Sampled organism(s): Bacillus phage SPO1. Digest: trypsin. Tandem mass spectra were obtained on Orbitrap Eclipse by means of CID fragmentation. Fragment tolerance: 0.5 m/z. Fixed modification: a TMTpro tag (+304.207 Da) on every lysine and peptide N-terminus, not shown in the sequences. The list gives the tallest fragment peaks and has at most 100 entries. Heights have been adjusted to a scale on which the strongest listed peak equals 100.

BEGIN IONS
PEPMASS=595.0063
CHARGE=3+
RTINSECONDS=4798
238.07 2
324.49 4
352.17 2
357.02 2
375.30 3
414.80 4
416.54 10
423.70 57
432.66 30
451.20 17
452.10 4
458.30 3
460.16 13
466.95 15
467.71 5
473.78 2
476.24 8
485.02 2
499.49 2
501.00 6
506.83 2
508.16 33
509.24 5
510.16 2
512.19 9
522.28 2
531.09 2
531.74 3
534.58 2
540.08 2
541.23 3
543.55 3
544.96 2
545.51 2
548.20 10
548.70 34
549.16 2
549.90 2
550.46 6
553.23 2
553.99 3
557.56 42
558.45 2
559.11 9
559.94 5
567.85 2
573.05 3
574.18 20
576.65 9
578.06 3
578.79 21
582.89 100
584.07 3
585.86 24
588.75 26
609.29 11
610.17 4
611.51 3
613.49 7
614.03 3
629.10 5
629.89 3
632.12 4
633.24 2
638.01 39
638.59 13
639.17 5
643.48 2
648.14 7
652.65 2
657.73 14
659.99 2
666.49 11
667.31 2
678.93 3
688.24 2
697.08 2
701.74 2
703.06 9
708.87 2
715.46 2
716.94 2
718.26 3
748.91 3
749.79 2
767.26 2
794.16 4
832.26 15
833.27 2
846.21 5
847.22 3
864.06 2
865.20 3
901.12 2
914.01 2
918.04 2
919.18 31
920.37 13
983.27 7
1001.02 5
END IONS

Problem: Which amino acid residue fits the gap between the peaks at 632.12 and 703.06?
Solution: The separation is 70.94, consistent with alanine (A) at residue mass 71.04.

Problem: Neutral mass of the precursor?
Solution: The value is 1781.997 Da, the product of (m/z − 1.00728) and 3.

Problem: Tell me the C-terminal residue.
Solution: K, lysine.

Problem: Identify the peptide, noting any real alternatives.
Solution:
#1 DVIAESPTGTGK - 99%

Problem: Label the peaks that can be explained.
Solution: y6-H2O^2+ = 423.70; y6^2+ = 432.66; y1 = 451.20; y1 isotope = 452.10; b6^2+ = 460.16; y7^2+ = 476.24; y2 = 508.16; y2 isotope = 509.24; b8^2+ = 559.11; y9^2+ = 576.65; b9-H2O^2+ = 578.79; y3 = 609.29; y3 isotope = 610.17; b3 = 632.12; b3 isotope = 633.24; b10^2+ = 638.01; b11-H2O^2+ = 657.73; y4 or b11^2+ = 666.49; b4 = 703.06; b5 = 832.26; b5 isotope = 833.27; b6 = 919.18; b6 isotope = 920.37

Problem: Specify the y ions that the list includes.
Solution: y1, y2, y3, y6, y7 and y9.

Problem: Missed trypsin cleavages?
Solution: Missed sites: 0.

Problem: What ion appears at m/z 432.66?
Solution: At m/z 432.66: y6^2+, corresponding to the last 6 residues (PTGTGK), charge 2+.

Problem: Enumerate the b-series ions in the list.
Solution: b3, b4, b5, b6, b8 and b10.